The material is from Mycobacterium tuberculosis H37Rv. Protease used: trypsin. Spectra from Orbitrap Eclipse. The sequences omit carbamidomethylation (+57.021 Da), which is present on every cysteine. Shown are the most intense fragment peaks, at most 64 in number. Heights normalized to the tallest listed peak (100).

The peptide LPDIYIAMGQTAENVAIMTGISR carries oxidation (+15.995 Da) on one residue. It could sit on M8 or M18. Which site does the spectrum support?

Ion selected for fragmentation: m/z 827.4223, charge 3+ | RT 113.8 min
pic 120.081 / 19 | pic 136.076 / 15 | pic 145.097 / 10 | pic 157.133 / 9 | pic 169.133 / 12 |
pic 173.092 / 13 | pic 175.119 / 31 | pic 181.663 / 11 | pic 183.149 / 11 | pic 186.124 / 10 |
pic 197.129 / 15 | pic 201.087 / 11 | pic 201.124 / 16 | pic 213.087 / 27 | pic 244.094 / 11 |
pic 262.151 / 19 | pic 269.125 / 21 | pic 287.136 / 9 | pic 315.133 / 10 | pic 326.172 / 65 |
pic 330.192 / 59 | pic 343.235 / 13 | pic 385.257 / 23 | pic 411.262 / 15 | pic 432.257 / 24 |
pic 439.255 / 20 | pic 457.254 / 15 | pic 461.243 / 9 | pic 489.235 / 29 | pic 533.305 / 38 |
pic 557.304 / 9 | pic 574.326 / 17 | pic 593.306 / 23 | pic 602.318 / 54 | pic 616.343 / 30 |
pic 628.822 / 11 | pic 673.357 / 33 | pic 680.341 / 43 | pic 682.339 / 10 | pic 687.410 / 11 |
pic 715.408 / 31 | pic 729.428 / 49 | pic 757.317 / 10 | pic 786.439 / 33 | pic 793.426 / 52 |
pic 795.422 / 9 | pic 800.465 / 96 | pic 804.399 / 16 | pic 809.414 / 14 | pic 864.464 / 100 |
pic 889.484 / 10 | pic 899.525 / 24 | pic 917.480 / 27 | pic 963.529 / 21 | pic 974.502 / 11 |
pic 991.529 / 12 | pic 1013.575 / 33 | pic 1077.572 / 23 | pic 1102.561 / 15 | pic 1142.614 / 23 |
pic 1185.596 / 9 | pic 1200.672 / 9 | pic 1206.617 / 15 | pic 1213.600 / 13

M18 carries the modification: LPDIYIAMGQTAENVAIM[Oxidation]TGISR. Putting the modification on M18 matches y6 at 680.341, y7 at 793.426 and y8 at 864.464; putting it on M8 does not.

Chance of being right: 99%
Annotated peaks:
136.076 → immonium Y
145.097 → internal TA-CO
173.092 → internal TA
175.119 → y1
183.149 → a2
201.087 → internal AE
201.124 → internal IS
213.087 → internal PD
244.094 → internal EN
262.151 → y2
269.125 → internal GQT-H2O
287.136 → internal GQT
315.133 → internal AEN
326.172 → b3
411.262 → a4
432.257 → y4
439.255 → b4
489.235 → internal PDIY
533.305 → y5
574.326 → a5
602.318 → b5
616.343 → y6-CH4SO
673.357 → internal PDIYIA
680.341 → y6
687.410 → a6
715.408 → b6
729.428 → y7-CH4SO
786.439 → b7
793.426 → y7
800.465 → y8-CH4SO
864.464 → y8
889.484 → a8
917.480 → b8
963.529 → y9
974.502 → b9
1013.575 → y10-CH4SO
1077.572 → y10
1102.561 → b10
1142.614 → y11-CH4SO
1185.596 → b11-H2O
1206.617 → y11